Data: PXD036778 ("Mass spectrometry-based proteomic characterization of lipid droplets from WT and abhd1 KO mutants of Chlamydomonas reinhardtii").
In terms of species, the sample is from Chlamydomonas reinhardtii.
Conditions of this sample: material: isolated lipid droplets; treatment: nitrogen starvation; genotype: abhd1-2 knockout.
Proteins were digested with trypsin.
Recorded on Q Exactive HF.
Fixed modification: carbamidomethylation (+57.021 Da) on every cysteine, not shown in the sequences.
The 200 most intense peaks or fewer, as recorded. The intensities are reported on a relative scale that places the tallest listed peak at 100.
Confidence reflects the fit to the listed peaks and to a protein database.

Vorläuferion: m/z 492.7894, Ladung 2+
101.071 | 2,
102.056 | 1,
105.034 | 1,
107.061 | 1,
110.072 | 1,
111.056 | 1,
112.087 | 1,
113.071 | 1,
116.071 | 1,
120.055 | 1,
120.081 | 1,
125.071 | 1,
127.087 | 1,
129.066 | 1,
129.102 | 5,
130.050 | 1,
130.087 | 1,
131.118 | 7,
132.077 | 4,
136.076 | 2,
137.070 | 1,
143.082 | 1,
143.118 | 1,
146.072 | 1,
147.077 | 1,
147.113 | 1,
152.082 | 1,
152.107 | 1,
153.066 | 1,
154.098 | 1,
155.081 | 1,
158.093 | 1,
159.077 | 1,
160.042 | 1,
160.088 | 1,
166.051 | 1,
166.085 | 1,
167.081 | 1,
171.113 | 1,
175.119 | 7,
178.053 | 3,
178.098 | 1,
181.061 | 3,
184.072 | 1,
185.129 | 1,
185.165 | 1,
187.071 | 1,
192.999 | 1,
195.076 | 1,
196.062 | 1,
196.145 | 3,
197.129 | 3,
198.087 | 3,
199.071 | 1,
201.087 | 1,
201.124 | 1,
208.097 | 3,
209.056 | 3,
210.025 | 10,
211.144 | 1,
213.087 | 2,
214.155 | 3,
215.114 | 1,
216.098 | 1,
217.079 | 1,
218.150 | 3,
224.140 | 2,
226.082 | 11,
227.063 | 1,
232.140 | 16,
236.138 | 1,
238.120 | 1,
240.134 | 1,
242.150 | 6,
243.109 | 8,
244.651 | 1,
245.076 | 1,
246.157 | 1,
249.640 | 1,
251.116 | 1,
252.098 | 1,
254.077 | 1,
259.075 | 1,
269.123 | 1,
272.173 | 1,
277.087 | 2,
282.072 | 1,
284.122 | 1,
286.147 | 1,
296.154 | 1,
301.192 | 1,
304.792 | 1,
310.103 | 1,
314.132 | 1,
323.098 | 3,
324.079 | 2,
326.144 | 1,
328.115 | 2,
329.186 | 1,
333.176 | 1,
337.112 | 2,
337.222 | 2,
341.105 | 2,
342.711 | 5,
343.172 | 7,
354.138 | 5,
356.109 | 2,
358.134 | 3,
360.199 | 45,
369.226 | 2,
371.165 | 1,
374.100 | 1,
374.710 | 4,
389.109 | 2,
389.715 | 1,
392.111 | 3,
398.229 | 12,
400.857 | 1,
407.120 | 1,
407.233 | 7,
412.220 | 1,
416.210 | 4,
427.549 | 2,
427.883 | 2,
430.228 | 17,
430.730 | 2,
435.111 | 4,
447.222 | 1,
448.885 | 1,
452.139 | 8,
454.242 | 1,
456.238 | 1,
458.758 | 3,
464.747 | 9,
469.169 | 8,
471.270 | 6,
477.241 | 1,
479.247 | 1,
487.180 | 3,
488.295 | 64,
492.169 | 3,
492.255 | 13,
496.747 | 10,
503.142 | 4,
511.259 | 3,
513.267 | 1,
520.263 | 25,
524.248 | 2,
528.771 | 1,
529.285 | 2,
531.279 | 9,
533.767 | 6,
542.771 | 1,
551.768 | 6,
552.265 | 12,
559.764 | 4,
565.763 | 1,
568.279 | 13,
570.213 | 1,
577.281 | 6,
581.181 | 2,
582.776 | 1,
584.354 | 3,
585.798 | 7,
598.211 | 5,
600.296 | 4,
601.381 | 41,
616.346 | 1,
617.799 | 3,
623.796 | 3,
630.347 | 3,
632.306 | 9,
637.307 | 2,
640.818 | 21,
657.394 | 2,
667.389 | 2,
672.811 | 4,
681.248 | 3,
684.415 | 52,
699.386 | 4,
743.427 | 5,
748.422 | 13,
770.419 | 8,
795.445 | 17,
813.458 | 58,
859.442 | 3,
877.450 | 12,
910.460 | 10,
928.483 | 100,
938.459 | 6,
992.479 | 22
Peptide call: QILVTPDAK
Estimated confidence: probable, 90%
Elemental formula: C44H77N11O14
Calculated mass: 983.5651 Da
Error: -0.9 ppm
Bond coverage: 7 of 8
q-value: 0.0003
Observed mass: 983.564 Da
Residues whose order the peaks leave open: Q1-I2
Matched peaks: 101.071: a1, 129.102: y1-H2O, 130.087: y1-NH3, 147.113: y1, 201.124: y2-NH3, 214.155: a2, 218.150: y2, 224.140: b2-H2O, 242.150: b2, 333.176: y3, 337.222: b3-H2O, 412.220: y4-H2O, 430.228: y4, 513.267: y5-H2O, 531.279: y5, 630.347: y6, 743.427: y7